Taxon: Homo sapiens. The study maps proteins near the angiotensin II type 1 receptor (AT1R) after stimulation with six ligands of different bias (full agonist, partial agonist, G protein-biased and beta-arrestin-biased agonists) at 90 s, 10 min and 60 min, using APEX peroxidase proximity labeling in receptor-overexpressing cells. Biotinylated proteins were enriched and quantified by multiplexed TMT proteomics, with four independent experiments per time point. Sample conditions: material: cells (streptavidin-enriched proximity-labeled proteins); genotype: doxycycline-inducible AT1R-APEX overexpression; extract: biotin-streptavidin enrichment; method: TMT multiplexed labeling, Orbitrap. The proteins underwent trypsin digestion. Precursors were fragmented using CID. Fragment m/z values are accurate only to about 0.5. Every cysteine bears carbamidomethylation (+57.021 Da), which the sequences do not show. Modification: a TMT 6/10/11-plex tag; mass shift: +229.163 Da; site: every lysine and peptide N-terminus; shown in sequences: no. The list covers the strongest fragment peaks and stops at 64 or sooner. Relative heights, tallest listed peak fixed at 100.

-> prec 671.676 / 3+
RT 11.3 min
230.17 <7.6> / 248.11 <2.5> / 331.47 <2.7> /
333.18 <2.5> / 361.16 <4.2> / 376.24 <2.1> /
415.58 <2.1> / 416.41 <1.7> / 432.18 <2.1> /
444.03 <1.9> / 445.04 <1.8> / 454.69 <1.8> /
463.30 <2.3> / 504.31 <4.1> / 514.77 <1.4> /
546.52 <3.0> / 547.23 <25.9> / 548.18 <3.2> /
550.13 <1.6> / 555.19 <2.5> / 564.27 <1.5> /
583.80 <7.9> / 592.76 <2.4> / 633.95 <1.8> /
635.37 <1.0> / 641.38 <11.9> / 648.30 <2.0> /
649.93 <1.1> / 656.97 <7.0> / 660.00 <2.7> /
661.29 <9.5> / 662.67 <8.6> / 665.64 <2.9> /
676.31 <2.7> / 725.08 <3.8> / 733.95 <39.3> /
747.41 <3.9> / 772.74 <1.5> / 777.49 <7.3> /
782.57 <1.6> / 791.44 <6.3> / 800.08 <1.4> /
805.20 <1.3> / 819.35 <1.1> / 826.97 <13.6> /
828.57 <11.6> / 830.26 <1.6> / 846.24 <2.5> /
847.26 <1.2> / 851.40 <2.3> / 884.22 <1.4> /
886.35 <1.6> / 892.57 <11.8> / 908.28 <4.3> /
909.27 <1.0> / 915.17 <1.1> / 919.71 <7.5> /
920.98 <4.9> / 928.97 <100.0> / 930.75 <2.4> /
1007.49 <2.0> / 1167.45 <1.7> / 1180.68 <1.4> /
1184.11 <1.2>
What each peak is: none made
Match: unassigned
Precursor neutral mass: 2012.006 Da